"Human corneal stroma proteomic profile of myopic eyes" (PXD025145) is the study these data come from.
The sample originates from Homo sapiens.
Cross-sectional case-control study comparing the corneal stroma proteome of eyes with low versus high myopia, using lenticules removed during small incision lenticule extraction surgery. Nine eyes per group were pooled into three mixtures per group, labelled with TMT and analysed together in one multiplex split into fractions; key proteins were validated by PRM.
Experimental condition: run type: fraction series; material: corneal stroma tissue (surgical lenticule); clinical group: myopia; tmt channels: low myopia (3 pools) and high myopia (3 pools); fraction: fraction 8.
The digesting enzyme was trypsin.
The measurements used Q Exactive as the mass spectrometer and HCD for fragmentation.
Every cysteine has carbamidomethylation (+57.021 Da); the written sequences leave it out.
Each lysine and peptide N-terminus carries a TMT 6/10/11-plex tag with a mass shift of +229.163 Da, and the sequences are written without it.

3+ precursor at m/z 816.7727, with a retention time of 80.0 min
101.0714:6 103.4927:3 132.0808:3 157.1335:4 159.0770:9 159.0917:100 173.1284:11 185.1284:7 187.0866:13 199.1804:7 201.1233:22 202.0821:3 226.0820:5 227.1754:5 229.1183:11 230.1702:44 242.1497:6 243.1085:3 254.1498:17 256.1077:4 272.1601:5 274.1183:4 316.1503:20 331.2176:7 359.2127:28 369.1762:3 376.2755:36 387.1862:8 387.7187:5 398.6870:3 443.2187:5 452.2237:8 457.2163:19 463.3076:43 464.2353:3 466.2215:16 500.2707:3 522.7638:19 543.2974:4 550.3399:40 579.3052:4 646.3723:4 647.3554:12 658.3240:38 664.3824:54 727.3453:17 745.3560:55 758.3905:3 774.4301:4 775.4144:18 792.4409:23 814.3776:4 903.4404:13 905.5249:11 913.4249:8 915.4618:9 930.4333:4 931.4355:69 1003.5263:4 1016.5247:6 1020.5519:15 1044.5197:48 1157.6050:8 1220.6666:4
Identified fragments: 101.0714 is immonium Q; 157.1335 is int(IA-CO); 159.0770 is int(AS); 159.0917 is immonium W; 173.1284 is int(SL-CO); 185.1284 is int(IA); 199.1804 is int(LI-CO); 201.1233 is int(SL); 202.0821 is int(NS); 227.1754 is int(LI); 229.1183 is int(LD); 230.1702 is cleaved tag; 242.1497 is int(LQ); 243.1085 is int(QN); 254.1498 is int(IAS-H2O); 256.1077 is int(SW-H2O); 272.1601 is int(IAS); 274.1183 is int(SW); 316.1503 is int(SLD); 331.2176 is a1+; 359.2127 is b1+; 376.2755 is y1+; 387.1862 is int(ASLD); 387.7187 is y5-H2O++; 463.3076 is y2+; 543.2974 is b3+; 550.3399 is y3+; 646.3723 is y4-H2O+; 647.3554 is y4-NH3+; 658.3240 is b4+; 664.3824 is y4+; 727.3453 is b5-H2O+; 745.3560 is b5+; 774.4301 is y5-H2O+; 775.4144 is y5-NH3+; 792.4409 is y5+; 903.4404 is a6+; 905.5249 is y6+; 913.4249 is b6-H2O+; 931.4355 is b6+; 1003.5263 is y7-NH3+; 1016.5247 is a7+; 1020.5519 is y7+; 1044.5197 is b7+; 1157.6050 is b8+; 1220.6666 is y9+
ID: EPSDSWLIASLDLQNSSK, almost certain, 99%
Mods: only the fixed ones | Molecular formula: C102[13C]8H176N24[15N]2O36 | Bonds covered: 15 of 17 | Observed mass: 2447.296 Da | Stretches of unproven order: P2-S3, S10-L11